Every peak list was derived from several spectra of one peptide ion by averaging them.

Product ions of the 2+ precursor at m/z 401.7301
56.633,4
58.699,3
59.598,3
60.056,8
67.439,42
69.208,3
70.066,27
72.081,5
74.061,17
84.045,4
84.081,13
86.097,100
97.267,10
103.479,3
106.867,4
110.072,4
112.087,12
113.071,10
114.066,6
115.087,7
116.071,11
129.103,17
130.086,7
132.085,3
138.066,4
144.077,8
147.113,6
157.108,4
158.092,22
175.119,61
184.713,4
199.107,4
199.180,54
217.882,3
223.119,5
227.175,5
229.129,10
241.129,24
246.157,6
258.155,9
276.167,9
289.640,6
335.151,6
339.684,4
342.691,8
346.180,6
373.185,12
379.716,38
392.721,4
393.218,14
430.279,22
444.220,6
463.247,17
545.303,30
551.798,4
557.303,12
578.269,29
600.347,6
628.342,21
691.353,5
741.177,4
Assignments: 175.12 = y1; 246.16 = y2; 430.28 = y4; 545.30 = y5; 258.16 = b2; 373.19 = b3; 444.22 = b4; 557.30 = b5; 628.34 = b6; 157.11 = y1-H2O; 158.09 = y1-NH3; 229.13 = y2-NH3; 342.69 = y6-NH3++; 241.13 = b2-NH3; 74.06 = a1; 600.35 = a6; 392.72 = parent-H2O++; 393.22 = parent-NH3++; 86.10 = imm(L/I); 112.09 = imm(R-NH3)
Likeliest peptide: TRDALAR (confidence 0.98)
Modifications: none
Chemical formula: C32H59N13O11
Theoretical neutral mass: 801.4457 Da
Intensity explained: 49%
Protein: Xaa-Pro dipeptidase (pepQ, P21165)
Species: Escherichia coli
Order not shown by the fragments: T1-R2

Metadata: Origin (species): Escherichia coli. The spectra were recorded with HCD fragmentation.